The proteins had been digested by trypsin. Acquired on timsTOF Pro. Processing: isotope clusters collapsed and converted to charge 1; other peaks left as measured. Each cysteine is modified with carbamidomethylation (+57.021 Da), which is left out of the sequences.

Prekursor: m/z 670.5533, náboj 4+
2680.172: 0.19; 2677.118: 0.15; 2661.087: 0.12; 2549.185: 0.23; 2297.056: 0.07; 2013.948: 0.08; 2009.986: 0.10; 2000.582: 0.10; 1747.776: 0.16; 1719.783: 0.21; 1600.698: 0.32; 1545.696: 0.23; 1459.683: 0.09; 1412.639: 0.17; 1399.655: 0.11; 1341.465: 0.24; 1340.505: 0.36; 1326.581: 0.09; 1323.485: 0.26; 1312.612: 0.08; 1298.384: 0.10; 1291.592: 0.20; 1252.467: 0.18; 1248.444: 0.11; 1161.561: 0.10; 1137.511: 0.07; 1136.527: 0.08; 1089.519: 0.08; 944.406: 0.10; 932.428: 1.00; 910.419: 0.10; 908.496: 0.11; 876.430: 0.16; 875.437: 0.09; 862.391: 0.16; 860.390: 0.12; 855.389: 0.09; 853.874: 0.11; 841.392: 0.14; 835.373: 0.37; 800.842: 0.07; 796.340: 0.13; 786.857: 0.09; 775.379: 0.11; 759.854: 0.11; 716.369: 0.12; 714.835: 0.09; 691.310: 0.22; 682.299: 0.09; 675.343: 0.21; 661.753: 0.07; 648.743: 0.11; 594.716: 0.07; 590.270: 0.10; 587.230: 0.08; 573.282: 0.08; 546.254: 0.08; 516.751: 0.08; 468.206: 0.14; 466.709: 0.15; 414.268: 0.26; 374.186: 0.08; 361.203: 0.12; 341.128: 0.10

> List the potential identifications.
MAHQLGHSLGMQHDGFPCTCPLGK, 99%

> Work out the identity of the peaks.
| m/z | ion |
|---|---|
| 932.428 | y8 |
| 835.373 | y7 |
| 1600.698 | b15 |
| 414.268 | y4 |
| 675.343 | y6 |
| 1719.783 | a16 |
| 1291.592 | b12 |
| 1747.776 | b16 |
| 862.391 | b8 |
| 944.406 | y17-NH3++ |
| 714.835 | b13++ |
| 516.751 | b10++ |
| 1136.527 | y10 |

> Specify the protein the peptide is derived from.
Disintegrin and metalloproteinase domain-containing protein 7 (Adam7, O35227), residues 333 to 356.

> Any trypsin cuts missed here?
Missed sites: 0.

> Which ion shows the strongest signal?
At m/z 932.428: y8, corresponding to the last 8 residues (PCTCPLGK), charge 1+.

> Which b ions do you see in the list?
b8, b10, b12, b13, b15 and b16.